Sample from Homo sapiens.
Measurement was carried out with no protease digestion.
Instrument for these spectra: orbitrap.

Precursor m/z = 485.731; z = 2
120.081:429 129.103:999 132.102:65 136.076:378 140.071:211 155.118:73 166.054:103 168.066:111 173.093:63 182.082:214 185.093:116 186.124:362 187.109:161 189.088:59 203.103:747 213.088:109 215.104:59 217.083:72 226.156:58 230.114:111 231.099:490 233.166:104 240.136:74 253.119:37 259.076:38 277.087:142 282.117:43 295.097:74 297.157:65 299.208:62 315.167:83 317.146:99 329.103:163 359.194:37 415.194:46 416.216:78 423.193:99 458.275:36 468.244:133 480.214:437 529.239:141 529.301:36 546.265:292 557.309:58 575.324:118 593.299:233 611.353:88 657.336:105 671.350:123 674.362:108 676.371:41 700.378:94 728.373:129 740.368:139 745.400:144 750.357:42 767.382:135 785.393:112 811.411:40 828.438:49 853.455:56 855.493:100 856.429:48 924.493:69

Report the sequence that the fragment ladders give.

Precursor neutral mass is 969.447 Da (m/z 485.731, charge state 2+).

Reading from the C-terminal end, the y series starts at water plus a proton (19.018):
y1 166.054: +147.036 = M(+15.99)
y2 295.097: +129.043 = E
y3 423.193: +128.096 = K
y4 480.214: +57.021 = G
y5 593.299: +113.085 = L/I
y6 740.368: +147.069 = F
Delta (MH+ - last y): 230.09 = a gap that could be E + T

The b ions, taken from the N-terminus, build up from a proton (1.007):
b2 231.099: +230.092 = a gap that could be E + T, or M + V
b? 676.371: +445.272 = residues left unassigned
MH+ minus water minus the last b ion: 276.07 = a gap that could be E + M(+15.99)

Result: [gap 230.092]FLGKEM[+15.9949], incomplete where a mass is shown. Leu and Ile weigh the same, so both are written L.

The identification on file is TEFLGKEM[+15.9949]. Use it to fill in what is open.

Gap 230.092 -> TE (230.090)
The whole peptide comes to 969.448 Da, against 969.447 measured.

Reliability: very strong
Peak identities: 120.081 = imm(F), 166.054 = y1, 203.103 = a2, 213.088 = b2-H2O, 231.099 = b2, 277.087 = y2-H2O, 295.097 = y2, 297.157 = y5^2, 299.208 = internal LGK, 315.167 = internal GKE, 359.194 = y3-CH4SO, 416.216 = y4-CH4SO, 423.193 = y3, 480.214 = y4, 529.301 = y5-CH4SO, 593.299 = y5, 676.371 = b6, 740.368 = y6